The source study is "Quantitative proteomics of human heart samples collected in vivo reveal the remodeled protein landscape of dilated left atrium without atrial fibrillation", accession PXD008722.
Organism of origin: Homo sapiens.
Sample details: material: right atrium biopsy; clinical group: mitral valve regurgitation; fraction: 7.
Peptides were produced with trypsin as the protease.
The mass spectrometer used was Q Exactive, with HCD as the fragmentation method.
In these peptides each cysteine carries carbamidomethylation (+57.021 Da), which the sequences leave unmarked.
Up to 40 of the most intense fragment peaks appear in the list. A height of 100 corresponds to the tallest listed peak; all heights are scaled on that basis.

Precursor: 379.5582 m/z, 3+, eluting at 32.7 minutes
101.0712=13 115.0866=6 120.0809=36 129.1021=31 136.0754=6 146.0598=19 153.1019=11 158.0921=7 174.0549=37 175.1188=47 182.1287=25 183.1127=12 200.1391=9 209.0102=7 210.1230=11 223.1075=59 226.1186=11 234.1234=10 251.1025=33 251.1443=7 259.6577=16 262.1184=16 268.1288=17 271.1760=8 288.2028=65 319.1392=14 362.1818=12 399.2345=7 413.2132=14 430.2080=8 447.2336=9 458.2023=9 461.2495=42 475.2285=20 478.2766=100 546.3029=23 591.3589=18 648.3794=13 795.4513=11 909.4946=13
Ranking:
#1 VKNFGIW[Trp->Kynurenin]LR - probable
Molecular formula: C54H85N15O12 | Theoretical neutral mass: 1135.6502 Da | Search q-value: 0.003 | Protein match: Large ribosomal subunit protein eL20 (RPL18A, Q02543) | Position in protein: 75-83 | Residues the ladder does not order: V1-K2
Fragment annotation: y1 (175.1188), y2 (288.2028), y3 (478.2766), y4 (591.3589), y5 (648.3794), y6 (795.4513), y7 (909.4946), b5 (546.3029), y1-NH3 (158.0921), y2-NH3 (271.1760), y3-NH3 (461.2495), internal NF-CO (234.1234), internal NF (262.1184), internal NFG (319.1392), internal KNFG (447.2336), Imm-F (120.0809)